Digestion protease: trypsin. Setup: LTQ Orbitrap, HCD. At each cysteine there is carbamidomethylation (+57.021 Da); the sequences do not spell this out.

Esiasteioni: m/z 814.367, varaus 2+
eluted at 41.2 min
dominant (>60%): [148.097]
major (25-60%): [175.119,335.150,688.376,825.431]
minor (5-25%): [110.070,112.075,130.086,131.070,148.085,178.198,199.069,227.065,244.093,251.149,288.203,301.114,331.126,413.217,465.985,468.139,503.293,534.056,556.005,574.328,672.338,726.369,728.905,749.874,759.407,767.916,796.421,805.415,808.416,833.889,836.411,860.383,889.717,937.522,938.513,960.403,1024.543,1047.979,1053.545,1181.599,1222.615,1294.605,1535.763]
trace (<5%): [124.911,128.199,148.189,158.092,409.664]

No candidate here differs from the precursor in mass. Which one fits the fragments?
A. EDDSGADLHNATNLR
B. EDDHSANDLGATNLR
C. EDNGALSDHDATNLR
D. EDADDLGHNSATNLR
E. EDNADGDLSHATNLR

Option A, EDDSGADLHNATNLR. Counting the matched b and y ions gives 10 for A, 4 for B, 4 for C, 4 for D and 4 for E.

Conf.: 99%
Annotation: 175.119 y1, 288.203 y2, 503.293 y4, 574.328 y5, 688.376 y6, 825.431 y7, 413.217 y7²⁺, 938.513 y8, 1053.545 y9, 1181.599 y11, 158.092 y1-NH3, 808.416 y7-NH3, 227.065 b2-H2O, 244.093 internal-GAD, 331.126 internal-DSGA, 110.070 H immonium